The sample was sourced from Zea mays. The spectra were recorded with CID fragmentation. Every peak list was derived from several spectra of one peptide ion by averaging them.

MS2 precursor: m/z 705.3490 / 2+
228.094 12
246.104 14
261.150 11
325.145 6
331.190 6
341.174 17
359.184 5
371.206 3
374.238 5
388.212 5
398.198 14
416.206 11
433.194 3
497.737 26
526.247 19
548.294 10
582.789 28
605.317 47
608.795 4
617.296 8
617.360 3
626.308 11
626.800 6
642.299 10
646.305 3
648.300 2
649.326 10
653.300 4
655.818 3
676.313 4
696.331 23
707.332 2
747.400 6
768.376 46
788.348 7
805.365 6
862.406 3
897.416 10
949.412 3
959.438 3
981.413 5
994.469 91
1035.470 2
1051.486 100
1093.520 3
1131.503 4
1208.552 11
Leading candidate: TGSLGPEYGSSIGGK
Conf.: 0.99
Matched intensity: 87%
Order taken from the database: T1-G2, G13-K15
Labelled peaks: 1051.486 (y11), 994.469 (y10), 605.317 (y7), 768.376 (y8), 582.789 (y12 2+), 497.737 (y10 2+), 696.331 (p-H2O 2+), 526.247 (y11 2+), 341.174 (b4-H2O), 246.104 (b3), 398.198 (b5-H2O), 228.094 (b3-H2O), 261.150 (y3), 416.206 (b5), 626.308 (y13 2+), 642.299 (b7), 897.416 (y9), 548.294 (y6), 617.296 (y13-H2O 2+), 331.190 (a4), 805.365 (b8), 626.800 (y13 2+ isotope), 388.212 (a5), 374.238 (y4), 359.184 (b4), 1131.503 (b12-H2O), 646.305 (y14-NH3 2+), 949.412 (b10)